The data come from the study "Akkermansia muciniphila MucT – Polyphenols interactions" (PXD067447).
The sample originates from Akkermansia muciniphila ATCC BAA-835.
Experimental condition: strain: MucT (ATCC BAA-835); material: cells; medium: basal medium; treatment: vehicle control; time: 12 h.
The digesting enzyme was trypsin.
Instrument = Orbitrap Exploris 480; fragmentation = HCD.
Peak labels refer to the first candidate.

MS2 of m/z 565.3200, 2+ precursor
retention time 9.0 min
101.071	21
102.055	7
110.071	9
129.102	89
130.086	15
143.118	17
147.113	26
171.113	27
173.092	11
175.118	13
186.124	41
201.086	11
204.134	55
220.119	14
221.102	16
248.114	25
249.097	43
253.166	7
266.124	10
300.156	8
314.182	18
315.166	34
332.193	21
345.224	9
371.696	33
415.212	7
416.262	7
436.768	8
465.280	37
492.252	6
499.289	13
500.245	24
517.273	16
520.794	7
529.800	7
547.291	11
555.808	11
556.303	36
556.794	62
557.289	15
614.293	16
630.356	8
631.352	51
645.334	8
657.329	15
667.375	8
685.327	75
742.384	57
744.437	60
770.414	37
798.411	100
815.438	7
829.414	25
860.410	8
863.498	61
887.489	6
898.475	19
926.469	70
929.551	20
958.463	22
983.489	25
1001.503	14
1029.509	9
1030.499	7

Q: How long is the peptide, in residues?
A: Residues: 11.

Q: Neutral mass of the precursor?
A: The value is 1128.625 Da, the product of (m/z − 1.00728) and 2.

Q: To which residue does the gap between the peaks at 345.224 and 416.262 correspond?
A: The interval measures 71.038 and matches alanine (A), residue mass 71.037.

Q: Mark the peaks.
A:
m/z 175.118: y1
m/z 345.224: y3
m/z 416.262: y4
m/z 631.352: y6
m/z 744.437: y7
m/z 436.768: y8 2+
m/z 929.551: y9
m/z 465.280: y9 2+
m/z 529.800: y10 2+
m/z 201.086: b2
m/z 499.289: b5
m/z 520.794: y10-H2O 2+
m/z 173.092: a2
m/z 102.055: imm E

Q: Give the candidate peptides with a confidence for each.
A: AEGKINTAAVR, high, 99%
Another precursor seems to contribute: LRDDNALQGK, charge 2, m/z 565.30; its peaks: y1 147.113, y2 204.134, y3 332.193, b4 500.245, y6 630.356, b6 685.327, b7 798.411, y8 860.410, b8 926.469, b9 983.489